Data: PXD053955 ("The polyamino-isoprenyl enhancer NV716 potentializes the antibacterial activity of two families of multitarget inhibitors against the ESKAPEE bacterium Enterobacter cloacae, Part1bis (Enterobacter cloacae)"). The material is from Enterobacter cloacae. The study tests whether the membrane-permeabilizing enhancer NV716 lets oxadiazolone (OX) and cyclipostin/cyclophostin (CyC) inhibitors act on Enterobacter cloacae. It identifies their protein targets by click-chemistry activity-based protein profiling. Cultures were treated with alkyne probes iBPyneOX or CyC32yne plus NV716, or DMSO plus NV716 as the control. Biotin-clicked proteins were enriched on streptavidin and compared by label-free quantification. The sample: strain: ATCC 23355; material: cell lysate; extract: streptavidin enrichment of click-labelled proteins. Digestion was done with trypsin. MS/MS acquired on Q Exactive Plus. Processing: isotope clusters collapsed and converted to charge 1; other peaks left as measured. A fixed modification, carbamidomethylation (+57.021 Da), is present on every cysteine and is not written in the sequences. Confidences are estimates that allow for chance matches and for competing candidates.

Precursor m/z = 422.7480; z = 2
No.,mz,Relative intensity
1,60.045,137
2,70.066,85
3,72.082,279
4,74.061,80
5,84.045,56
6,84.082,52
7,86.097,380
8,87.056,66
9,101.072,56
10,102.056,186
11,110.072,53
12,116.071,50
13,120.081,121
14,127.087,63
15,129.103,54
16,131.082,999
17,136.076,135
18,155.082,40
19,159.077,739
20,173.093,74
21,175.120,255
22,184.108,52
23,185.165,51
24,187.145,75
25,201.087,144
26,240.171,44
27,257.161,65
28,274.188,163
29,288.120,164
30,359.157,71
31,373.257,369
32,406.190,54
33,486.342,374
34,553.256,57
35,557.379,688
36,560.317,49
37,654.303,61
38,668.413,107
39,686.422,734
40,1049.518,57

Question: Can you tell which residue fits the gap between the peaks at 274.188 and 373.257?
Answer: The gap is 99.069, which matches valine (V), residue mass 99.068.

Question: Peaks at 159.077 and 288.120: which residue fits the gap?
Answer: Measured gap 129.043 versus residue mass 129.043: a match to glutamate (E).

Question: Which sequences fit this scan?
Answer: SAEAIVVR (prob. 0.99)

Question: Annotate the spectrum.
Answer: 60.045: a1 | 72.082: immonium V | 84.045: immonium E-H2O | 86.097: immonium L/I | 102.056: immonium E | 131.082: a2 | 159.077: b2 | 173.093: int. AE-CO | 175.120: y1 | 201.087: int. AE | 257.161: y2-NH3 | 274.188: y2 | 288.120: b3 | 359.157: b4 | 373.257: y3 | 486.342: y4 | 557.379: y5 | 668.413: y6-H2O | 686.422: y6

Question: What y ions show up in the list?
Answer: y1, y2, y3, y4, y5 and y6.